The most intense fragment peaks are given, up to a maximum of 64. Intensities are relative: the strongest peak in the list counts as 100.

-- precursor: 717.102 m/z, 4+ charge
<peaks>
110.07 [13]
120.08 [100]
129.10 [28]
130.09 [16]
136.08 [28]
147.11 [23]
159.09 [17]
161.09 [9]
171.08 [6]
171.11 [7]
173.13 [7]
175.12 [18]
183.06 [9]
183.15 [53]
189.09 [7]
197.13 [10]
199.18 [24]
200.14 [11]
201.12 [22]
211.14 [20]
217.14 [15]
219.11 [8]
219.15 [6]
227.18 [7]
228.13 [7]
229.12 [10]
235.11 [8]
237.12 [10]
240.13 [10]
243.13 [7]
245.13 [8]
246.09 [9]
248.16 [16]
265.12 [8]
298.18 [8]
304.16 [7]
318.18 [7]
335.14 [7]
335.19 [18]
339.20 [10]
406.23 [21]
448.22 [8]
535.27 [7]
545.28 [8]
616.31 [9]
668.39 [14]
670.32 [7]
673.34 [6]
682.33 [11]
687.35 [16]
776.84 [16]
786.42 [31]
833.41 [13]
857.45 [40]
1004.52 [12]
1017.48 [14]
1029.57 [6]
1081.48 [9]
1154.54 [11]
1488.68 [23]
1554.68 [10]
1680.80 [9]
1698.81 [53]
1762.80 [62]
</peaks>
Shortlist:
1. IGYNPAAVAFVPISGW[Trp->Kynurenin]HGDNM[Oxidation]LEASTK - strong, 85%
2. another sequence or form - very weak, 15%
Mods: oxidation to kynurenine on W16 and oxidation on M21
Formula: C128H193N33O40S
Theoretical neutral mass: 2864.3803 Da
Share of listed intensity explained: 78%
Bonds covered: 16 of 26
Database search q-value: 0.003
Order not shown by the fragments: I1-G2, Y3-N4, P12-I13, S14-H17, G18-L22
Ions assigned:
110.07 imm H
120.08 imm F
129.10 y1-H2O
130.09 y1-NH3
136.08 imm Y
147.11 y1
159.09 y3-H2O++
161.09 int ST-CO
171.08 int ST-H2O
171.11 b2
173.13 int IS-CO
183.15 int PI-CO
189.09 int ST
197.13 int VP
201.12 int IS
211.14 int PI
219.11 int AF
240.13 int PAA
243.13 int LE
248.16 y2
298.18 int PIS
318.18 int VAF
335.14 int GYN
335.19 y3
339.20 int PAAV
406.23 y4
448.22 b4
535.27 y5
545.28 b5
616.31 b6
670.32 y18+++
687.35 b7
776.84 y14++
786.42 b8
857.45 b9
1004.52 b10
1017.48 y10-CH4SO
1081.48 y10
1154.54 y11-CH4SO
1488.68 y14-CH4SO
1698.81 y16-CH4SO
1762.80 y16

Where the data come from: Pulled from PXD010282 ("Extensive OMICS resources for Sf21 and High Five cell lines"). The study covers Spodoptera frugiperda and Trichoplusia ni. Experimental condition: strain: Sf21; material: cells; extract: tryptic peptides, high pH reversed-phase prefractionated; method: MaxQuant Andromeda peak list, HCD FTMS. Protein cleavage by trypsin. Charge deconvolution was applied to those fragments whose charge was readable.